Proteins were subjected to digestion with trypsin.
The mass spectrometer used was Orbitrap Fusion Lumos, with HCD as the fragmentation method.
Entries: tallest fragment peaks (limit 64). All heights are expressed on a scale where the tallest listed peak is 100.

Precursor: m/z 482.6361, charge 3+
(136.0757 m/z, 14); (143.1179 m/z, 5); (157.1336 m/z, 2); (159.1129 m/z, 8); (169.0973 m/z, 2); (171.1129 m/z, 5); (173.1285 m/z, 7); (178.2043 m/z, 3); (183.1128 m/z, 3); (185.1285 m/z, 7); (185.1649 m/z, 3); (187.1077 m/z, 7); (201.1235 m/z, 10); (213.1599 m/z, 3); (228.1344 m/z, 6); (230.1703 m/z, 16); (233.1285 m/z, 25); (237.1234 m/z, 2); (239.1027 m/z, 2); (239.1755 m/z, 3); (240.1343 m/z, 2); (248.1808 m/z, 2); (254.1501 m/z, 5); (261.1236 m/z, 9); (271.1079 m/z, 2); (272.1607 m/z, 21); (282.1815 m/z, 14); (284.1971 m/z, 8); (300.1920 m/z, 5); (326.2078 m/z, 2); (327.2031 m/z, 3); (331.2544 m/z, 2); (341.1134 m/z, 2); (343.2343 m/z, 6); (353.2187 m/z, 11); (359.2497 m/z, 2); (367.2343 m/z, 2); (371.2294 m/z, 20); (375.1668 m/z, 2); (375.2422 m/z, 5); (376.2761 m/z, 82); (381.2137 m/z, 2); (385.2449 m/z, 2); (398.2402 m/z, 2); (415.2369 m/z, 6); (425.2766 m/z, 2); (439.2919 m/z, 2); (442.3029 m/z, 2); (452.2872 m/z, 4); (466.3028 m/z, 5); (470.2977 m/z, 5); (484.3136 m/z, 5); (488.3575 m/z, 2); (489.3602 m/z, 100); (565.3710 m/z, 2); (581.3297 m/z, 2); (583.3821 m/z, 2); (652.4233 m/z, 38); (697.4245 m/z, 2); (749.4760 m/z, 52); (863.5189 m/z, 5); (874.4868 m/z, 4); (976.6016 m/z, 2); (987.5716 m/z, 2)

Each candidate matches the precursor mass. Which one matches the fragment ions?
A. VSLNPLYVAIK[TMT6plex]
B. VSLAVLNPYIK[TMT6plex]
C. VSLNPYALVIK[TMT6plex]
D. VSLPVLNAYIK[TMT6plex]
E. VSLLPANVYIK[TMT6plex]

Option: B; peptide: VSLAVLNPYIK[TMT6plex]. Matched b and y ions stand at 4 for A, 13 for B, 4 for C, 5 for D and 5 for E.

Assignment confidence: 99%
Peak labels: 136.0757 = immonium Y, 143.1179 = int. AV-CO, 157.1336 = int. LA-CO, 159.1129 = a2, 169.0973 = b2-H2O, 171.1129 = int. AV, 173.1285 = int. SL-CO, 183.1128 = int. SL-H2O, 185.1285 = int. LA, 185.1649 = int. VL-CO, 187.1077 = b2, 201.1235 = int. SL, 213.1599 = int. VL, 228.1344 = int. LN, 230.1703 = tag ion, 233.1285 = int. PY-CO, 254.1501 = int. SLA-H2O, 261.1236 = int. PY, 272.1607 = int. SLA, 282.1815 = b3-H2O, 284.1971 = int. LAV, 300.1920 = b3, 327.2031 = int. VLN, 343.2343 = a4, 353.2187 = b4-H2O, 359.2497 = y1-NH3, 371.2294 = b4, 375.1668 = int. NPY, 375.2422 = y4++, 376.2761 = y1, 398.2402 = int. AVLN, 442.3029 = a5, 452.2872 = b5-H2O, 470.2977 = b5, 489.3602 = y2, 565.3710 = b6-H2O, 583.3821 = b6, 652.4233 = y3, 697.4245 = b7, 749.4760 = y4, 863.5189 = y5, 976.6016 = y6